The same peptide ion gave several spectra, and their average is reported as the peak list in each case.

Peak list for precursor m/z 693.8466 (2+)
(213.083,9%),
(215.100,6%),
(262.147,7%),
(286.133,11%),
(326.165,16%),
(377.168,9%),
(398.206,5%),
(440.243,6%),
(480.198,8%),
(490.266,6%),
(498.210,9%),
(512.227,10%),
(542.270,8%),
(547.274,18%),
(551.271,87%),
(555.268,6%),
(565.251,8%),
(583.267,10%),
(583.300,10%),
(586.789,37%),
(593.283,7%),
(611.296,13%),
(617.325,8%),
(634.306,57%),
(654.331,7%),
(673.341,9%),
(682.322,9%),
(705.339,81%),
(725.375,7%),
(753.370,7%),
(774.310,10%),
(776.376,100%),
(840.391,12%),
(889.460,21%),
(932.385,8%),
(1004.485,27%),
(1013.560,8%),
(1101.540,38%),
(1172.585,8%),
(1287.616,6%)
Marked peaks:
262.147: y2 +SR
377.168: y3 +D
490.266: y4 +I
547.274: y5 +G
634.306: y6 +S
705.339: y7 +A
776.376: y8 +A
889.460: y9 +L
1004.485: y10 +D
1101.540: y11 +P
551.271: y11^2
1172.585: y12 +A
586.789: y12^2
1287.616: y13 +D
215.100: b2 +VD
286.133: b3 +A
498.210: b5 +PD
611.296: b6 +L
682.322: b7 +A
753.370: b8 +A
840.391: b9 +S
542.270: y11-H2O^2
480.198: b5-H2O
593.283: b6-H2O
583.300: a6
654.331: a7
725.375: a8
213.083: PD internal
326.165: PDL internal
555.268: PDLAAS internal
Candidate: VDAPDLAASGIDSR
Confidence in the match: confident, 99%
Elemental formula: C57H95N17O23

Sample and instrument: The sample under study is from Zea mays. Fragmented by CID.